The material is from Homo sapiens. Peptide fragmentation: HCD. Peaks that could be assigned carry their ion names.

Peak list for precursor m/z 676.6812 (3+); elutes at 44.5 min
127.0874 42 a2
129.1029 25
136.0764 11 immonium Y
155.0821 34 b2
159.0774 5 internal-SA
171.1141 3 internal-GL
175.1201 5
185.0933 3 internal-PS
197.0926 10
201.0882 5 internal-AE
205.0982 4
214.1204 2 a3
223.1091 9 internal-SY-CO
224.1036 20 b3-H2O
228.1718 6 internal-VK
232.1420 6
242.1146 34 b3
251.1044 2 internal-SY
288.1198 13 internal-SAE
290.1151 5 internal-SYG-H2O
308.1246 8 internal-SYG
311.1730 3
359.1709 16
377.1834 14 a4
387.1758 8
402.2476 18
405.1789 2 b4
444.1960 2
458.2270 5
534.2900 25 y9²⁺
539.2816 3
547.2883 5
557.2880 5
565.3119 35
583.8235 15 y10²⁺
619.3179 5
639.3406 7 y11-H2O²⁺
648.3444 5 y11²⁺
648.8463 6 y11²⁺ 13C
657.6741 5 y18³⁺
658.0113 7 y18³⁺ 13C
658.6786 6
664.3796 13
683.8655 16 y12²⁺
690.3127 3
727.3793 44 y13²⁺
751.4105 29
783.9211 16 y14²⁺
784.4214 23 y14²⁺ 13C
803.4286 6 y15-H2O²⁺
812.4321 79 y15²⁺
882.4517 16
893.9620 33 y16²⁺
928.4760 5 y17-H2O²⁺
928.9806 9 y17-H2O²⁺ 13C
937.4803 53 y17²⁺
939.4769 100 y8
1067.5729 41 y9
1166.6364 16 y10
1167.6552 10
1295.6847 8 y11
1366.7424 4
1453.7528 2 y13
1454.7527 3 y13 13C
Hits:
1) GPSYGLSAEVKN[Deamidated]KIASKYD 99%
Modifications: deamidation on N12
Monoisotopic mass: 2027.0211 Da
Error: +0.3 ppm
Explained intensity: 76%
Protein: Calponin-3 (CNN3, Q15417)
Precursor neutral mass: 2027.022 Da
Stretches of unproven order: N12-D19